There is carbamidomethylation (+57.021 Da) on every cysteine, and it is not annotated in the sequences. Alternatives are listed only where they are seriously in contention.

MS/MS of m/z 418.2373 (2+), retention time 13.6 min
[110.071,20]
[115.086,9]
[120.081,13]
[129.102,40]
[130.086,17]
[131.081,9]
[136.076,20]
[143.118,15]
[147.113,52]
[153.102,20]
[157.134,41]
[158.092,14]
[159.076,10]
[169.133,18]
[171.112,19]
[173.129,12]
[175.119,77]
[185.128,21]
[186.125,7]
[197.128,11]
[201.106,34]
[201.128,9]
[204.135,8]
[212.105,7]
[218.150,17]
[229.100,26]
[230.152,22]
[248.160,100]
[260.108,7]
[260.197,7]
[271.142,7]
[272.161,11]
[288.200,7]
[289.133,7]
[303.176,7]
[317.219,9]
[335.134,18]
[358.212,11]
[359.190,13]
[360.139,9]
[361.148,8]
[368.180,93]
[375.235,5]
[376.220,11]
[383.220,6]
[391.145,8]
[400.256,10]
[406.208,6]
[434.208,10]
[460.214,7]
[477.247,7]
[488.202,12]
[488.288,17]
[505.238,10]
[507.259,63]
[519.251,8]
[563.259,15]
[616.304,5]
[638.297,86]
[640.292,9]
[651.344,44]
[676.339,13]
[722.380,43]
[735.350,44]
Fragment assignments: 147.113 y1 | 218.150 y2 | 317.219 y3 | 488.288 y5 | 651.344 y6 | 722.380 y7 | 185.128 b2 | 519.251 b5 | 129.102 y1-H2O | 130.086 y1-NH3 | 157.134 a2 | 271.142 internal GNV | 335.134 internal YGN | 136.076 immonium Y
Likeliest peptide: IAYGNVAK (prob. 0.99)
Modified residues: none | Chemical formula: C38H62N10O11 | Backbone bonds with an ion: 6 of 7 | Neutral mass: 834.460 Da | Order not shown by the fragments: G4-N5

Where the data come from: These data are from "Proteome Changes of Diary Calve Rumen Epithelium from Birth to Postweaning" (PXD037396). The sample analysed here came from Bos taurus. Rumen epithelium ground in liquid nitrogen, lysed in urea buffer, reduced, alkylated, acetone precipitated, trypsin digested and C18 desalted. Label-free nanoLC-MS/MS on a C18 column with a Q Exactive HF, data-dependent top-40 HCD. Recorded for this sample: strain: Holstein; material: rumen epithelium. The protease used was trypsin. Setup: Q Exactive HF, HCD.